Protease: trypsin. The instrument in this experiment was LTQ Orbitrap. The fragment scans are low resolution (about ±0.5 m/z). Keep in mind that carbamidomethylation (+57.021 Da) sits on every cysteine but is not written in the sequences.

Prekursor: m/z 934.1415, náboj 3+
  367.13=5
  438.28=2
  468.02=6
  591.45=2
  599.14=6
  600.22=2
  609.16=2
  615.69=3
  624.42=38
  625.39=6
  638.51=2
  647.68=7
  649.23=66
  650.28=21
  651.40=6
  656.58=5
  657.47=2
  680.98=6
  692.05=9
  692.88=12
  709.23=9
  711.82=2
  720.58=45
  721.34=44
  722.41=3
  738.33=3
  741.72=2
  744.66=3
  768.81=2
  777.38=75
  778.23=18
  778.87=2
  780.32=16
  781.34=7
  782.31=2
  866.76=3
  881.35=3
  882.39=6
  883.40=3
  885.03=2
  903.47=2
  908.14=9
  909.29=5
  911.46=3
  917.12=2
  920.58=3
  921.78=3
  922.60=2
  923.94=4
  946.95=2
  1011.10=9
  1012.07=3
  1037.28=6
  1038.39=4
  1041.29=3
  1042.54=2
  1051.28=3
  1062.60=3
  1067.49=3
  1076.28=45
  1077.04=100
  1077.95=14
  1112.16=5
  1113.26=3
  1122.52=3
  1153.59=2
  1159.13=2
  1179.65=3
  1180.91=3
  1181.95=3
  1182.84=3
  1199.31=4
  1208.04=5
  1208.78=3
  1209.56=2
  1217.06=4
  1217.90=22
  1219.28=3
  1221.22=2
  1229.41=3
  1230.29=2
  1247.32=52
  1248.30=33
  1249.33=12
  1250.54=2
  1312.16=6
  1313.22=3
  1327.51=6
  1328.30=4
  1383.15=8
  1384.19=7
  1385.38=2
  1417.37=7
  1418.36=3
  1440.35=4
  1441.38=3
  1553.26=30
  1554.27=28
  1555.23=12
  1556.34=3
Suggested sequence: LAGPQAAEGM[+15.9949]VASLAGLPLEQMPGGAGYK
Posterior probability: 99%
Calculated monoisotopic mass: 2799.3935 Da; Precursor mass error: +3.3 ppm; Explained intensity: 55%; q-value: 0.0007; Observed mass: 2799.403 Da; Order not fixed by the main ion series: L1-A7, G9-V11, A12-A15, P18-L19, P23-A26, G27-K29
Interpreted peaks:
367.13  y3
649.23  y7
780.32  y8
908.14  y9
1037.28  y10
1247.32  y12
624.42  y12 2+
709.23  y14 2+
609.16  b7
738.33  b8
1041.29  b11
692.05  b15 2+
720.58  b16 2+
777.38  b17 2+
1011.10  b21 2+
1077.04  b22 2+
1217.90  b26 2+
650.28  y7 iso1
781.34  y8 iso1
909.29  y9 iso1
1038.39  y10 iso1
1248.30  y12 iso1